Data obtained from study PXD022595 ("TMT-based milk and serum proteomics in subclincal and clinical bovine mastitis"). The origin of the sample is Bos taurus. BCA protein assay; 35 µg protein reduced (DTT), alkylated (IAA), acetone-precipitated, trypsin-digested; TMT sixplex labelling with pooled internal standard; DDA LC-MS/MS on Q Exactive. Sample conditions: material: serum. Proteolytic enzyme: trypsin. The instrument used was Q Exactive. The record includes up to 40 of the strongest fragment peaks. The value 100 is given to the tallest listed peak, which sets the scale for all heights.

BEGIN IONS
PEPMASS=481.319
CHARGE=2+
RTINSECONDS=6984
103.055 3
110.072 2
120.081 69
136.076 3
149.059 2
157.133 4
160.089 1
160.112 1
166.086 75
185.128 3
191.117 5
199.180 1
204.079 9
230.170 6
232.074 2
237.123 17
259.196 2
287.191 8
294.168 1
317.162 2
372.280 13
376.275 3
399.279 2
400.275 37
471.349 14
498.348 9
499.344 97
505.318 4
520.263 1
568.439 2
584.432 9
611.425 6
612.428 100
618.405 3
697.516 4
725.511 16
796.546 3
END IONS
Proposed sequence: [+229.1629]-GLVLIAF (confidence 0.99)
PTMs: a TMT 6/10/11-plex tag on the N-terminus | Molecular formula: C45[13C]4H81N8[15N]O10 | Protein match: Albumin (ALB, P02769) | Position in protein: 45-51 | Species: Bos taurus | Precursor neutral mass: 960.623 Da | Specificity: one end was not made by the enzyme | Order taken from the database: none
Fragment ions: 612.43 = b(4) | 499.34 = b(3) | 166.09 = y(1) | 120.08 = immonium F | 400.28 = b(2) | 237.12 = y(2) | 725.51 = b(5) | 471.35 = a(3) | 372.28 = a(2) | 584.43 = a(4) | 287.19 = b(1) | 230.17 = tag ion | 697.52 = a(5) | 157.13 = internal-IA-CO | 185.13 = internal-IA | 796.55 = b(6) | 259.20 = a(1)